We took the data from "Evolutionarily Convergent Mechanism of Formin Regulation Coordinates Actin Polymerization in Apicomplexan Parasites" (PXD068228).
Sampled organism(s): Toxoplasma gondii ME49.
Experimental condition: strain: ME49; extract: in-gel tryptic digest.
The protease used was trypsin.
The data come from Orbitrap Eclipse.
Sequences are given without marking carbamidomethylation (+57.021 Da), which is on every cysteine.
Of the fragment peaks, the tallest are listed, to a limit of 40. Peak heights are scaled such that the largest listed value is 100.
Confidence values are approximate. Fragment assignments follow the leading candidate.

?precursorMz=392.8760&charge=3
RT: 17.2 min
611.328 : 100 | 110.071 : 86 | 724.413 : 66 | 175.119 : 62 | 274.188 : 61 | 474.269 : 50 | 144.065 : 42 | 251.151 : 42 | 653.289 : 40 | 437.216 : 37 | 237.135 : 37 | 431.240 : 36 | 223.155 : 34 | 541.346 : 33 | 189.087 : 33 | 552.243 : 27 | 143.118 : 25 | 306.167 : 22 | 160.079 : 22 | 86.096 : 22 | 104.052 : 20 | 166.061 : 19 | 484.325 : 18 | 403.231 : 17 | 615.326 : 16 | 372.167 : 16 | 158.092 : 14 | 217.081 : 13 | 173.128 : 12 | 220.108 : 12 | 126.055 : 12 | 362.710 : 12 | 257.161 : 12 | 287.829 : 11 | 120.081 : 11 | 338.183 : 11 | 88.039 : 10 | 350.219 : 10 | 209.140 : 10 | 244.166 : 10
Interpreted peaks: y1 +R 175.119, y2 +V 274.188, y3 +E 403.231, y4 +A 474.269, y5 +H 611.328, y5²⁺ 306.167, y6 +L 724.413, y6²⁺ 362.710, y7²⁺ +H 431.240, y7³⁺ 287.829, b2 +DT 217.081, y1-NH3 158.092, y2-NH3 257.161, a1 88.039, a2 189.087, internal VH-CO 209.140, internal HL-CO 223.155, internal VH 237.135, internal HL 251.151, internal TVH 338.183, internal VHL 350.219, internal HAEV 437.216, imm L/I 86.096, imm H 110.071
Match: DTVHLHAEVR
Confidence: very high, 99%
Modified residues: none
Molecular formula: C50H81N17O16
Precursor mass error: +1.2 ppm
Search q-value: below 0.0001
From protein: Bacterial alpha-2-macroglobulin MG10 domain-containing protein (TGME49_215910, A0A125YHY7)
Precursor neutral mass: 1175.606 Da
Residues whose order the peaks leave open: D1-T2